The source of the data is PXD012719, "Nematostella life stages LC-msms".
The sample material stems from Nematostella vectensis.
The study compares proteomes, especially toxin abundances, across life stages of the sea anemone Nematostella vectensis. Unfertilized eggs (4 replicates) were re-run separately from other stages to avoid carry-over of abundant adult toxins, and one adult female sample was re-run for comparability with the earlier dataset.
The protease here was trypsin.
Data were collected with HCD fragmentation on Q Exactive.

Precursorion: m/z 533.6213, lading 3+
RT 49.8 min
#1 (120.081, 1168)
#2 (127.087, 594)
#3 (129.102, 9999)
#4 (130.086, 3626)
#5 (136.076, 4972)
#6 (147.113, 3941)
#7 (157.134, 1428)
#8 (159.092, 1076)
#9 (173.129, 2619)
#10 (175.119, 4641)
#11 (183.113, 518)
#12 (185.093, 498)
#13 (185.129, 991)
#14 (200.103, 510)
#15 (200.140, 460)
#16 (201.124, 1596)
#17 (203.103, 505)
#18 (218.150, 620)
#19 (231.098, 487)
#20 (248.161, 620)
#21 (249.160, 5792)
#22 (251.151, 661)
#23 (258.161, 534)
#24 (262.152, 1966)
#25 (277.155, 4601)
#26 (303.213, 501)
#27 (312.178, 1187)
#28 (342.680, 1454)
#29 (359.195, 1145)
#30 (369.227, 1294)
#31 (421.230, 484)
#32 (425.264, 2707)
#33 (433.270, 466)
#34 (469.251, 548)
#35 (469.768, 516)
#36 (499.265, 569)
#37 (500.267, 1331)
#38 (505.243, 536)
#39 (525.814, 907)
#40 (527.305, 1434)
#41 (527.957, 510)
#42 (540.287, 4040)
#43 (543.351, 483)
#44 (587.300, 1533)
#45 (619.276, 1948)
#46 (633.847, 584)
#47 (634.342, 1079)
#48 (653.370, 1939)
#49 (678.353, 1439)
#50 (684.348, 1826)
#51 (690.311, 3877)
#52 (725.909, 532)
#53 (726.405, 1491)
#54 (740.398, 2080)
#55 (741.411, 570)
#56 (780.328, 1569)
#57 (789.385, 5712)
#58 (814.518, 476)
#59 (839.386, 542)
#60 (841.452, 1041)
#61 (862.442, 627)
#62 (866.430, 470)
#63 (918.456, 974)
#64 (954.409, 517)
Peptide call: KITEATNTSIDIHR
Confidence: 99%
Chemical formula: C67H115N21O24 | Precursor error: -0.2 ppm | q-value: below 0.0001 | Source protein: K Homology domain-containing protein (NEMVEDRAFT_v1g247556, A7SUX0) | Position in protein: 101-114 | Organism: Nematostella vectensis
Assignments:
175.119 y1
312.178 y2
421.230 y7++
425.264 y3
469.251 y8-H2O++
540.287 y4
653.370 y5
740.398 y6
841.452 y7